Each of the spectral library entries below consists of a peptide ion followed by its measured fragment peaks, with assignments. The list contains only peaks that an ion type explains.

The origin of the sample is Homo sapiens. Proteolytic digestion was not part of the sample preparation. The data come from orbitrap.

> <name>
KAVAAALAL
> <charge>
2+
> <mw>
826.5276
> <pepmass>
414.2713
# Ion m/z,relative abundance %,Ion
72.081,8,V immonium
84.081,15,K-NH3 immonium
86.097,100,L/I immonium
132.102,85,y1
143.082,8,internal AA
177.112,4,b4-NH3^2
185.128,6,y2-H2O
203.139,44,y2
242.150,6,internal AVA
299.208,7,b3
313.187,4,internal AVAA
370.244,5,b4
441.281,4,b5
512.319,31,b6
597.406,5,a7
625.402,34,b7
696.436,8,b8
END
Reliability: 90%
Not ruled out: GKLAAALAI (prob. 5%)